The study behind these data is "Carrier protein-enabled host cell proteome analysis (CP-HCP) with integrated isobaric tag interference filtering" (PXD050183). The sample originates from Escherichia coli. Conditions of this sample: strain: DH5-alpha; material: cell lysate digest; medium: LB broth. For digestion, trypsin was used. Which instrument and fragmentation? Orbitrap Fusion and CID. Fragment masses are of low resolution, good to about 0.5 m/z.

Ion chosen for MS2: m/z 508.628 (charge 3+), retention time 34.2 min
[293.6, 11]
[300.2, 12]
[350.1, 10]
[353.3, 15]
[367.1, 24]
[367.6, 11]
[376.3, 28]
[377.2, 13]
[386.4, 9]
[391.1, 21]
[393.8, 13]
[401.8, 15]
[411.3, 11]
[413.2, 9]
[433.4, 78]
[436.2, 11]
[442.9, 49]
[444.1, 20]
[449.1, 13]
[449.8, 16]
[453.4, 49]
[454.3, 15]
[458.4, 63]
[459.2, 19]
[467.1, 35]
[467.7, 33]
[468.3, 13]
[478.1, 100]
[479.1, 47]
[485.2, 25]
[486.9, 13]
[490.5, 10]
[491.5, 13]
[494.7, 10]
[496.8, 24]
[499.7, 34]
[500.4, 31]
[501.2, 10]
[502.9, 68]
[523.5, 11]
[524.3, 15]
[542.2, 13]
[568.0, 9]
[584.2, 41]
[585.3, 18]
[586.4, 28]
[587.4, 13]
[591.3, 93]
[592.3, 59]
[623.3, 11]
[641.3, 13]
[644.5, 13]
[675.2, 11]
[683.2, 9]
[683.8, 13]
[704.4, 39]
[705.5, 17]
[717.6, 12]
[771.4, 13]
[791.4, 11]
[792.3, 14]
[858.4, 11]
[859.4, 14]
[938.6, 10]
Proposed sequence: K(+229.16)IDFSLISSER, probability 75%; alternatively (+229.16)-KIDFSLISSER, probability 15%
From protein: Ribonuclease R (rnr, P21499) | Taxon: Escherichia coli | Observed mass: 1522.862 Da
What each peak is for the first candidate:
[293.6, 11] [unknown]
[300.2, 12] [unknown]
[350.1, 10] [unknown]
[353.3, 15] [unknown]
[367.1, 24] [unknown]
[367.6, 11] [unknown]
[376.3, 28] [unknown]
[377.2, 13] [unknown]
[386.4, 9] [unknown]
[391.1, 21] [y3]
[393.8, 13] [unknown]
[401.8, 15] [unknown]
[411.3, 11] [unknown]
[413.2, 9] [unknown]
[433.4, 78] [unknown]
[436.2, 11] [unknown]
[442.9, 49] [unknown]
[444.1, 20] [unknown]
[449.1, 13] [unknown]
[449.8, 16] [unknown]
[453.4, 49] [b2-18]
[454.3, 15] [b2-18 isotope]
[458.4, 63] [b6-18(2+)]
[459.2, 19] [unknown]
[467.1, 35] [b6(2+)]
[467.7, 33] [unknown]
[468.3, 13] [unknown]
[478.1, 100] [y4]
[479.1, 47] [unknown]
[485.2, 25] [unknown]
[486.9, 13] [unknown]
[490.5, 10] [unknown]
[491.5, 13] [unknown]
[494.7, 10] [unknown]
[496.8, 24] [unknown]
[499.7, 34] [unknown]
[500.4, 31] [unknown]
[501.2, 10] [unknown]
[502.9, 68] [p-18(3+)]
[523.5, 11] [unknown]
[524.3, 15] [unknown]
[542.2, 13] [unknown]
[568.0, 9] [unknown]
[584.2, 41] [y10(2+)]
[585.3, 18] [unknown]
[586.4, 28] [b3]
[587.4, 13] [b3 isotope]
[591.3, 93] [y5]
[592.3, 59] [unknown]
[623.3, 11] [unknown]
[641.3, 13] [unknown]
[644.5, 13] [unknown]
[675.2, 11] [unknown]
[683.2, 9] [unknown]
[683.8, 13] [unknown]
[704.4, 39] [y6]
[705.5, 17] [y6 isotope]
[717.6, 12] [unknown]
[771.4, 13] [unknown]
[791.4, 11] [y7]
[792.3, 14] [unknown]
[858.4, 11] [unknown]
[859.4, 14] [unknown]
[938.6, 10] [y8]